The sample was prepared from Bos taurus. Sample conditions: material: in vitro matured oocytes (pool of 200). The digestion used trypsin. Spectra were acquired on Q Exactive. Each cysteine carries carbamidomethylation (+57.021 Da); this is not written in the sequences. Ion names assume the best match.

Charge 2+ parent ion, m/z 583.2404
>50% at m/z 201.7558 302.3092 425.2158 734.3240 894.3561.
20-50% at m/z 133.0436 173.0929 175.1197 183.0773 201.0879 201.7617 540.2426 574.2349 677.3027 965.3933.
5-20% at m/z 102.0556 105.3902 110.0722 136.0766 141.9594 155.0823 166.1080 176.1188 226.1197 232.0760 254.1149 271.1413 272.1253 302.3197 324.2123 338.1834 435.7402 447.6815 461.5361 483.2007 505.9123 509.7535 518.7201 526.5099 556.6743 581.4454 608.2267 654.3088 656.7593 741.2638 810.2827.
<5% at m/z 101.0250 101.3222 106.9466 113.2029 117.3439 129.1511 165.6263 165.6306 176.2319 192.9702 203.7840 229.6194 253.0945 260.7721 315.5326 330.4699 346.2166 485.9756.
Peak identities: 102.0556 -> a1 | 110.0722 -> imm H | 133.0436 -> imm C(cam) | 136.0766 -> imm Y | 173.0929 -> a2 | 175.1197 -> y1 | 183.0773 -> b2-18 | 201.0879 -> b2 | 232.0760 -> internal AC | 253.0945 -> internal HD | 254.1149 -> b3-18 | 272.1253 -> b3 | 338.1834 -> y2 | 425.2158 -> y3 | 447.6815 -> y7^2 | 483.2007 -> y8^2 | 518.7201 -> y9^2 | 540.2426 -> y4 | 574.2349 -> precursor-18^2 | 608.2267 -> b6-18 | 677.3027 -> y5 | 734.3240 -> y6 | 741.2638 -> b7 | 810.2827 -> b8-18 | 894.3561 -> y7 | 965.3933 -> y8
Putative IDs:
1) EAACGHDSYR (prob. 99%)
Mods: only the fixed ones
Formula: C46H68N16O18S
Calculated mass: 1164.4618 Da
Backbone bonds with an ion: 9 of 9
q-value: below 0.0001
Source protein: Adenylosuccinate lyase (ADSL, A3KN12)
Protein's organism: Bos taurus
Neutral mass: 1164.466 Da
Stretches of unproven order: none